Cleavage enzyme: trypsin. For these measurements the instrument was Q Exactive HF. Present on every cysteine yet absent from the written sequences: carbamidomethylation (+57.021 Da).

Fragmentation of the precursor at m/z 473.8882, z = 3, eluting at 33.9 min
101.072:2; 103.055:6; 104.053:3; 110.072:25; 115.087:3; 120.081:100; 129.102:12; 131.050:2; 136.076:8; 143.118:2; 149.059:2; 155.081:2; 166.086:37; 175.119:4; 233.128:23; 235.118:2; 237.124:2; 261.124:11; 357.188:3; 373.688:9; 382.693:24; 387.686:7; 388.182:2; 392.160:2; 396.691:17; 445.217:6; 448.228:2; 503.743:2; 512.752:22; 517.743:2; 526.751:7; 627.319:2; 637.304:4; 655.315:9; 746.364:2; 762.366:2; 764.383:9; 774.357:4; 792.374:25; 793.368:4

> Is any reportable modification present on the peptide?
No, none.

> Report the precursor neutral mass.
1418.643 Da, the result of (m/z minus 1.00728) times 3.

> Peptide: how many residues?
12 residues in total.

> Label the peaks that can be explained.
166.086 -> y1, 237.124 -> y2, 357.188 -> b3, 655.315 -> b6, 792.374 -> b7, 396.691 -> b7++, 445.217 -> b8++, 526.751 -> b9++, 637.304 -> b6-H2O, 774.357 -> b7-H2O, 387.686 -> b7-H2O++, 388.182 -> b7-NH3++, 517.743 -> b9-H2O++, 627.319 -> a6, 764.383 -> a7, 233.128 -> PY-CO internal, 235.118 -> HP internal, 261.124 -> PY internal, 104.053 -> imm M, 110.072 -> imm H, 120.081 -> imm F, 136.076 -> imm Y

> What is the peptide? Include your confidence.
1. EARPNSHPYMAF: near certain

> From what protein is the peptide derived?
Cathepsin G (Ctsg, P17977, Rattus norvegicus), residues 26 to 37 (other genes whose proteins hold it: 1).